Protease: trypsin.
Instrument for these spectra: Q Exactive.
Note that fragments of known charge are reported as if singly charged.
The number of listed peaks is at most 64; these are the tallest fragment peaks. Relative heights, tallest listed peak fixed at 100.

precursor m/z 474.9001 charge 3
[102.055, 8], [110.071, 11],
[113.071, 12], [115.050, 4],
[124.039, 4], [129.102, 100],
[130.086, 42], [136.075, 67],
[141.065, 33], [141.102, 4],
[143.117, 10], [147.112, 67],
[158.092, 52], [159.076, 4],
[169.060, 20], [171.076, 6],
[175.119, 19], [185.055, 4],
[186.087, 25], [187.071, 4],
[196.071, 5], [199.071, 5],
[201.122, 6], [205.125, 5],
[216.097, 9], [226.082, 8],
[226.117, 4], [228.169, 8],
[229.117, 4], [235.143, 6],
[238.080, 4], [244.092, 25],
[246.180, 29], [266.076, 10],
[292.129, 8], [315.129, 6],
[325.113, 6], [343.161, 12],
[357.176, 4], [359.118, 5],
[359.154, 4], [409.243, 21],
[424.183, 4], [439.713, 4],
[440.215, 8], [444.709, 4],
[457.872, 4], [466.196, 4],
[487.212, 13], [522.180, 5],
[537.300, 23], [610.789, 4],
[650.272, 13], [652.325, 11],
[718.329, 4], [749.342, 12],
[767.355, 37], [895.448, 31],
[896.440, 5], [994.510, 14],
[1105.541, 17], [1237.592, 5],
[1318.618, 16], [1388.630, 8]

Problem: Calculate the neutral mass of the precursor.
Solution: 1421.678 Da, the result of (m/z minus 1.00728) times 3.

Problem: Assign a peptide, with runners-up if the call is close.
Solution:
1) NANEVKDDGSFVK (prob. 99%)

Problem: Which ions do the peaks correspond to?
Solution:
| m/z | ion |
|---|---|
| 147.112 | y1 |
| 246.180 | y2 |
| 537.300 | y5 |
| 652.325 | y6 |
| 767.355 | y7 |
| 895.448 | y8 |
| 994.510 | y9 |
| 1237.592 | y11 |
| 186.087 | b2 |
| 129.102 | y1-H2O |
| 130.086 | y1-NH3 |
| 228.169 | y2-H2O |
| 749.342 | y7-H2O |
| 439.713 | y8-NH3²⁺ |
| 1105.541 | y10-H2O |
| 610.789 | y11-NH3²⁺ |
| 169.060 | b2-NH3 |
| 158.092 | a2 |
| 201.122 | int(EV-CO) |
| 216.097 | int(NE-CO) |
| 226.082 | int(NE-H2O) |
| 229.117 | int(EV) |
| 244.092 | int(NE) |
| 292.129 | int(GSF) |
| 315.129 | int(ANE) |
| 343.161 | int(NEV) |
| 359.154 | int(KDD) |
| 102.055 | immonium E |

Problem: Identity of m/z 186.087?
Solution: You are looking at b2 at m/z 186.087, which corresponds to the first 2 residues (NA), charge 1+.

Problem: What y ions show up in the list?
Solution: y1, y2, y5, y6, y7, y8, y9 and y11.